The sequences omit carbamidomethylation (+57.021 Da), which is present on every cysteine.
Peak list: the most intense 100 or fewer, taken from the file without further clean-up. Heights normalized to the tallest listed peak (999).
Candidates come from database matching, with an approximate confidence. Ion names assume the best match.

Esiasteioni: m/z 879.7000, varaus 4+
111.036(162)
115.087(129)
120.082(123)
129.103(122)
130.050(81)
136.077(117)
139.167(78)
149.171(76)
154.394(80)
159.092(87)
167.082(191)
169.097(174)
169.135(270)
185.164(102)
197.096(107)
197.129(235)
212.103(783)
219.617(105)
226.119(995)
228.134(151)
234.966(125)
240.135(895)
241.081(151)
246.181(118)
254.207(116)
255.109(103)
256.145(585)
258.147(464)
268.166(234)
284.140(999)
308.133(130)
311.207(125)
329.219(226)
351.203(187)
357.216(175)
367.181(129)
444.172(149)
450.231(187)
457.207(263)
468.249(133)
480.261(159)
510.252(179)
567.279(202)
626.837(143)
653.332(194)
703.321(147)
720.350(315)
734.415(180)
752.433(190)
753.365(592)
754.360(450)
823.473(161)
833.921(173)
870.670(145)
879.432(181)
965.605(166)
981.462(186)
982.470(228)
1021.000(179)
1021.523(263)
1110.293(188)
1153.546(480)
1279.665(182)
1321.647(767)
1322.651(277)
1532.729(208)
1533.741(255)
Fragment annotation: imm(F) at 120.082 | y1-H2O at 129.103 | imm(W) at 159.092 | int PA at 169.097 | int PV-CO at 169.135 | int PV at 197.129 | int PN at 212.103 | int QP at 226.119 | int VQ at 228.134 | b3-H2O at 240.135 | b3 at 258.147 | int PAV at 268.166 | y5^2 at 284.140 | a4 at 329.219 | b4 at 357.216 | int PSSGGA at 457.207 | b5-NH3 at 468.249 | int PVPW at 480.261 | y4 at 510.252 | y5 at 567.279 | int PWPQPN at 720.350 | b8-H2O at 734.415 | b8 at 752.433 | y6 at 753.365 | b9 at 823.473 | y8 at 981.462 | y8+i at 982.470 | y18^2 at 1021.000 | y10 at 1153.546 | b15 at 1279.665 | y12 at 1321.647 | y12+i at 1322.651 | y14 at 1532.729 | y14+i at 1533.741
Best candidate: GSLVQPAVAPSSGGAPVPWPQPNPATADIWGDFTK (90%)
Mods: none
Elemental formula: C161H239N41O48
Error: +5.3 ppm
Organism: Homo sapiens
Residues whose order the peaks leave open: G1-L3, Q5-V8, P10-A15, P16-V17, P18-Q21, P22-N23, P24-A25, T26-A27, D28-I29, D32-K35

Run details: Sampled organism(s): Homo sapiens. MS/MS fragmentation: HCD.